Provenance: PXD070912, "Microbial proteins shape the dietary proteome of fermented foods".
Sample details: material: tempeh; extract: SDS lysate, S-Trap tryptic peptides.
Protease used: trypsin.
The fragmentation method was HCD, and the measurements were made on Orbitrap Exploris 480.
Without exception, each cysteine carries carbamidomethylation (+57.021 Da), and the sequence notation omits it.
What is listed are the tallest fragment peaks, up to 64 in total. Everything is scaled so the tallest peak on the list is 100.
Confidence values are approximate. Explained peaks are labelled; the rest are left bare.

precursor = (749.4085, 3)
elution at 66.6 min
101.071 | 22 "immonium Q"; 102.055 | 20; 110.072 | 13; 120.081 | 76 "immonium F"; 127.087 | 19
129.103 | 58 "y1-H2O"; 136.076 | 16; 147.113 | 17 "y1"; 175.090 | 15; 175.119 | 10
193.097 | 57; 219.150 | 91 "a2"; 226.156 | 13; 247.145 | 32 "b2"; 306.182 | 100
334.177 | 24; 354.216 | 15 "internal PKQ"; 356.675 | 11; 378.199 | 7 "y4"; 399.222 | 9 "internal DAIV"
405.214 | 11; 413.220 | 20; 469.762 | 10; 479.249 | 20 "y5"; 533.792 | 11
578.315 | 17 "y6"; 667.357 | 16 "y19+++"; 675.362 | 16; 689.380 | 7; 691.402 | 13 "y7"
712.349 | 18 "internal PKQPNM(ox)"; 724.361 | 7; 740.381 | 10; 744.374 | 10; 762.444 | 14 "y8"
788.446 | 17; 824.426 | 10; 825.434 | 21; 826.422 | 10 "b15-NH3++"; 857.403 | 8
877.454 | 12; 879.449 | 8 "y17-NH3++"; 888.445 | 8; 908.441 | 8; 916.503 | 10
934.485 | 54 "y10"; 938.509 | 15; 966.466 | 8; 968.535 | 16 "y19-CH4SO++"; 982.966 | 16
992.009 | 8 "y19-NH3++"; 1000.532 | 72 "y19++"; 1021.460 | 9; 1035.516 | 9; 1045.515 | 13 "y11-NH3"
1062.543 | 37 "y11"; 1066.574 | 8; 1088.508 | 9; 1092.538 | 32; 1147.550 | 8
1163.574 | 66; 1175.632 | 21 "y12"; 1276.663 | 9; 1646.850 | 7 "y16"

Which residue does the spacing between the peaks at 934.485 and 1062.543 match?
It works out to 128.058, which fits glutamine (Q) (residue mass 128.059).

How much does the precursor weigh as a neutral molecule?
M = (m/z − 1.00728) × 3 = 2245.204 Da.

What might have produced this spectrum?
FVPKQPNM(ox)ILQGDAIVTSSGK
Confidence in the match: 90%
Not ruled out: none